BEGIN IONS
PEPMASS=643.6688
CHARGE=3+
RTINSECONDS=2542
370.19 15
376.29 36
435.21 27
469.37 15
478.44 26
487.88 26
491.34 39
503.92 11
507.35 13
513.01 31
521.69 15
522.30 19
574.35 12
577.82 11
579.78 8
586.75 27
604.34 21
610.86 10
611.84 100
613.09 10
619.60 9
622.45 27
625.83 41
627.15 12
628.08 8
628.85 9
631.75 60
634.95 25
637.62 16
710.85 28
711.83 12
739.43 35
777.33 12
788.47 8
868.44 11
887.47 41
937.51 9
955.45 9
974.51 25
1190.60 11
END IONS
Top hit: (tmt)-SISSPSVSSETM(ox)DK(tmt) (99%)
Formula: C74[13C]8H139N17[15N]2O31S | Bonds covered: 8 of 13 | Species: Homo sapiens | Order not shown by the fragments: S1-S4, P5-S6, T11-M12
Explained peaks:
370.19  y4++
376.29  y1
435.21  b7-H2O++ or y5++
478.44  y6++
487.88  b8++
491.34  y2
521.69  y7++
604.34  b4
710.85  b12-H2O++
739.43  y4
777.33  b13++
788.47  b6
868.44  y5
887.47  b7
937.51  y6-H2O
955.45  y6
974.51  b8
1190.60  b10

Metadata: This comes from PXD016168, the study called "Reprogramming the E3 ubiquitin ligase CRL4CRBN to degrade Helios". Source organism: Homo sapiens. Sample conditions: run type: fraction series; strain: Jurkat; material: cells; health: T-cell acute lymphoblastic leukemia cell line; time: 4 hours; tmt channels: vehicle (DMSO) x3, ALV1 1 µM, ALV2 1 µM; fraction: 7. Proteolysis was carried out with trypsin. How were the spectra acquired? On Orbitrap Fusion Lumos, using CID. Fragment tolerance: 0.5 m/z.